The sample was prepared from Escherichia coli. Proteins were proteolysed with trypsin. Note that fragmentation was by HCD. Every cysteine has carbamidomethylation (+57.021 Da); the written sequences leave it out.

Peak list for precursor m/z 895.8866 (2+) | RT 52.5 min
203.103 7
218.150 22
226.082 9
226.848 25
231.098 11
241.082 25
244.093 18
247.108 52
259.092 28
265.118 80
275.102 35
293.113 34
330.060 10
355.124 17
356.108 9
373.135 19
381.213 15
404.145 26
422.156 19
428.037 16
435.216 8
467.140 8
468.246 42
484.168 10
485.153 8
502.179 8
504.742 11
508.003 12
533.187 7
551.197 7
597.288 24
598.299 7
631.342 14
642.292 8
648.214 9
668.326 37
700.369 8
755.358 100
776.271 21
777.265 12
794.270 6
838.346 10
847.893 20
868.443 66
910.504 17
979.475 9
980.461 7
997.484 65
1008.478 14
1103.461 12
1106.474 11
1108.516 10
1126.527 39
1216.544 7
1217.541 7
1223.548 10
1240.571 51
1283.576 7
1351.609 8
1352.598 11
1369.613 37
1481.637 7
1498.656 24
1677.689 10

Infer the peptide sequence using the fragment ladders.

Taking the precursor at m/z 895.8866 with its charge of 2+, we get a neutral mass of 1789.759 Da.

y series, read from the C-terminus, starting from water plus a proton (19.018):
y2 218.150: +199.132 = a gap that could be A + K
y3 381.213: +163.063 = Y
y4 468.246: +87.033 = S
y5 597.288: +129.042 = E
y6 668.326: +71.038 = A
y7 755.358: +87.032 = S
y8 868.443: +113.085 = L/I
y9 997.484: +129.041 = E
y10 1126.527: +129.043 = E
y11 1240.571: +114.044 = N
y12 1369.613: +129.042 = E
y13 1498.656: +129.043 = E
From the final y ion to the whole peptide (MH+): 292.11 = a gap that could be E + Y

b series, read from the N-terminus, starting from a proton (1.007):
b2 293.113: +292.106 = a gap that could be E + Y
b3 422.156: +129.043 = E
b4 551.197: +129.041 = E

Together the steps give <292.106>EENEELSAESY<199.132>, with each open stretch written as its mass. L is written for L/I.

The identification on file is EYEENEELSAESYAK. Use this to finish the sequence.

292.106: EY, 292.106 by calculation
199.132: AK, 199.132 by calculation
Peptide mass: 1789.753 Da (calculated).

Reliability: 99%
Fragment annotation:
ion	m/z
y(2)	218.150
internal EN-H2O	226.082
internal EE-CO	231.098
internal EE-H2O	241.082
internal EN	244.093
internal EE	259.092
a(2)	265.118
b(2)-H2O	275.102
b(2)	293.113
internal EEN-H2O	355.124
internal EEN	373.135
y(3)	381.213
b(3)-H2O	404.145
b(3)	422.156
y(4)	468.246
internal EENE	502.179
b(4)-H2O	533.187
b(4)	551.197
y(5)	597.288
b(5)-NH3	648.214
y(6)	668.326
y(7)	755.358
b(6)-H2O	776.271
b(6)-NH3	777.265
y(8)	868.443
y(9)-H2O	979.475
y(9)-NH3	980.461
y(9)	997.484
y(10)-H2O	1108.516
y(10)	1126.527
y(11)-NH3	1223.548
y(11)	1240.571
y(12)-H2O	1351.609
y(12)-NH3	1352.598
y(12)	1369.613
y(13)-NH3	1481.637
y(13)	1498.656